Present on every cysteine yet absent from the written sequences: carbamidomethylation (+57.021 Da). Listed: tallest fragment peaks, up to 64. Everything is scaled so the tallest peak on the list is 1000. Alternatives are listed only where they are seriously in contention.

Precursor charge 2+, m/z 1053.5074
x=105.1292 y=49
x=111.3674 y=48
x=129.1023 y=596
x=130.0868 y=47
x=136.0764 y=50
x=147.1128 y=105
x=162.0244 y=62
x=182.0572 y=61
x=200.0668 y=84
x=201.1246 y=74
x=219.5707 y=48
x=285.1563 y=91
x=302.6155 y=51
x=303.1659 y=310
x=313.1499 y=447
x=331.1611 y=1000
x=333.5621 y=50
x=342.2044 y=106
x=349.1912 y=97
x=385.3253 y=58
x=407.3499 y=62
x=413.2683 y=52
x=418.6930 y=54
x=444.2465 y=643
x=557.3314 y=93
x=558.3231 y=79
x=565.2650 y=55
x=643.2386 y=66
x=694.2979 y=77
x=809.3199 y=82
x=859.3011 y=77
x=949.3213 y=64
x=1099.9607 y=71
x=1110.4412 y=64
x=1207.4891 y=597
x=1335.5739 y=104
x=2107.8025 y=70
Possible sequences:
1. [+43.0058]-SSILLDVKPWDDETDMAK - 90%
Modifications: carbamylation on the N-terminus
Molecular formula: C91H144N22O33S
Share of listed intensity explained: 81%
Bond coverage: 11 of 17
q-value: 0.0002
Protein: Elongation factor 1-beta (EEF1B2, P24534)
Measured neutral mass: 2105.000 Da
Stretches of unproven order: S1-I3, D6-V7, W10-D11, T14-D15, M16-A17
Ion assignments:
mz,ion
129.10,y1-18
130.09,y1-17
147.11,y1
200.07,b2-18
201.12,y2-17
303.17,a3
313.15,b3-18
331.16,b3
342.20,internal-LLD
349.19,y3
444.25,b4
557.33,b5
565.27,y5
643.24,internal-PWDDE
694.30,y6
809.32,y7
1110.44,y9
1207.49,y10
1335.57,y11

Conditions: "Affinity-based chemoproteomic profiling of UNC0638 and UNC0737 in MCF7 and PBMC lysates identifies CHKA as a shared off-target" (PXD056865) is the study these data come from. Biological source: Homo sapiens. Conditions of this sample: strain: MCF7; material: whole cell lysate; extract: affinity pull-down on immobilised UNC0965 (biotinylated UNC0638). Protease used: trypsin. Tandem mass spectra were obtained on Q Exactive. Note that fragments of known charge are reported as if singly charged.